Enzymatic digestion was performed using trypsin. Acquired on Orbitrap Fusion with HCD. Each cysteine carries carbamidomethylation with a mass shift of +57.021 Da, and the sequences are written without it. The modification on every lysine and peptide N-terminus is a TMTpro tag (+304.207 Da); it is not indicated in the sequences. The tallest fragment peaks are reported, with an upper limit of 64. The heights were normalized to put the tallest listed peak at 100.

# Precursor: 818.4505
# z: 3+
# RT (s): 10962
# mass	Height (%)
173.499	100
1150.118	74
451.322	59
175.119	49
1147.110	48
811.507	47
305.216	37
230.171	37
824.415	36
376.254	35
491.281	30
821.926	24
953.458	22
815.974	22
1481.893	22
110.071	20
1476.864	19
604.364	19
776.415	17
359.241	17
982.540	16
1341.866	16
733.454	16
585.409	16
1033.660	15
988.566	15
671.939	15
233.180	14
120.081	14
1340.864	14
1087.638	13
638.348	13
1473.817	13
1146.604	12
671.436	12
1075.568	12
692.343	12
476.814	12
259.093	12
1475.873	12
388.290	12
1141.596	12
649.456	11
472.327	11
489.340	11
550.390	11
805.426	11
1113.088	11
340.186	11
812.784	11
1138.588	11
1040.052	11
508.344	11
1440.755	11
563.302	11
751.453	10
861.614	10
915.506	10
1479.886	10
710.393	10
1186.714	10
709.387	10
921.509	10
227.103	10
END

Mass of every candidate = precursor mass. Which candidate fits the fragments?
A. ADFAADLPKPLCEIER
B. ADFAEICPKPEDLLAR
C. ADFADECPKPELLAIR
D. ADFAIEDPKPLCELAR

Result: C, ADFADECPKPELLAIR. How many b and y ions match? 5 for A, 7 for B, 13 for C and 6 for D.

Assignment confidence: firm, 99%
Explained peaks:
* 175.119 = y1
* 811.507 = y7
* 305.216 = tag ion
* 824.415 = b5
* 376.254 = b1
* 491.281 = b2
* 821.926 = b9^2
* 953.458 = b6
* 359.241 = y3
* 1341.866 = y9 13C
* 585.409 = y5
* 120.081 = imm. F
* 1340.864 = y9
* 638.348 = b3
* 472.327 = y4
* 340.186 = internal-PEL
* 812.784 = p-17^3
* 709.387 = b4